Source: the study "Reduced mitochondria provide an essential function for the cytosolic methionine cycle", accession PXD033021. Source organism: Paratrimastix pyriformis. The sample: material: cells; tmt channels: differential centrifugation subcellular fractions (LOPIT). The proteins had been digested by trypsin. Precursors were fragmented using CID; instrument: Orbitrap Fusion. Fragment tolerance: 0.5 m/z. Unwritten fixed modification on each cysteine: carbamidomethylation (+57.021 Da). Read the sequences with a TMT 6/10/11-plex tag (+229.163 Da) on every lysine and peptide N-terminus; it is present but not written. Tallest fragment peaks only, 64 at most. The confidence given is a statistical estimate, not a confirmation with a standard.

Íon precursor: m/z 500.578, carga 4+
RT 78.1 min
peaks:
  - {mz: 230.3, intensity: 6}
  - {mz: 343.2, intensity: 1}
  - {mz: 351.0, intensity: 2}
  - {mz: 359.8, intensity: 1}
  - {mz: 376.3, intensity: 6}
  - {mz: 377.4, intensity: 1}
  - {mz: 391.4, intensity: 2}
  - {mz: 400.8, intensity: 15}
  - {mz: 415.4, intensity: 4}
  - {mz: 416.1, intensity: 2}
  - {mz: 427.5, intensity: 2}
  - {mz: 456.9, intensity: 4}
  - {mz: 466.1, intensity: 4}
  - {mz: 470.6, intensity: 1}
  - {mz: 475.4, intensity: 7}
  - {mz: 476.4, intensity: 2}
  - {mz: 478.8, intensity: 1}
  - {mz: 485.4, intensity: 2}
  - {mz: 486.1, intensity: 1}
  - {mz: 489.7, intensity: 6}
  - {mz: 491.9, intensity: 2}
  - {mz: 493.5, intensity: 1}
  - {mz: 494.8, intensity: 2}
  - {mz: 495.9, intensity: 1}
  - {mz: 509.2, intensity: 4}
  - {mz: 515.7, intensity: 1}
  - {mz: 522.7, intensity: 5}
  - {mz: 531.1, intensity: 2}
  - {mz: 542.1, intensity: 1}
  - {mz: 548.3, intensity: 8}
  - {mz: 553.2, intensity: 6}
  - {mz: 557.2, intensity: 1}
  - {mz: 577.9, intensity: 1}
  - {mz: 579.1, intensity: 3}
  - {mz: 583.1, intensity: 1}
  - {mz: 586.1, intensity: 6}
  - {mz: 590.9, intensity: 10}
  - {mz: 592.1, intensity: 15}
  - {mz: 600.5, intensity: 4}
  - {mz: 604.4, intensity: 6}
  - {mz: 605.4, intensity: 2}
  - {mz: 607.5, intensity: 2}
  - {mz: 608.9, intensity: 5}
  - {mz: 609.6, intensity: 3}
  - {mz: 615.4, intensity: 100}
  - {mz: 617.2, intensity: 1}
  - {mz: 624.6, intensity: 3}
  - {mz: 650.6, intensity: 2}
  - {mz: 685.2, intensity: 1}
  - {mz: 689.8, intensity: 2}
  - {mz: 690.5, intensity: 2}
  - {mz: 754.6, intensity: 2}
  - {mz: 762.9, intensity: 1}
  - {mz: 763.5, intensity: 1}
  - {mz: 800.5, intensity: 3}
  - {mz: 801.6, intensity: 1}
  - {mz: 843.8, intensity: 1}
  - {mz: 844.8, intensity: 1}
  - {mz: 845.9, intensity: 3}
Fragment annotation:
* 376.3 = y(1)
* 475.4 = y(2)
* 604.4 = y(3)
* 800.5 = y(5)
* 586.1 = y(8)++
* 650.6 = y(9)++
* 415.4 = b(3)++
* 600.5 = b(6)++
* 400.8 = y(5)++ or b(6)+++
* 377.4 = y(1) iso1
* 476.4 = y(2) iso1
* 605.4 = y(3) iso1
Likeliest peptide: IKETLRPVEVK - confident
Elemental formula: C83[13C]12H166N19[15N]3O23 | Monoisotopic mass: 1998.2810 Da | Share of listed intensity explained: 20% | Source protein: Sec16 Sec23-binding domain-containing protein (PAPYR_5208, A0ABQ8ULS4) | Species: Paratrimastix pyriformis | Neutral mass: 1998.283 Da | Residues the ladder does not order: I1-K2, T4-R6, P7-V8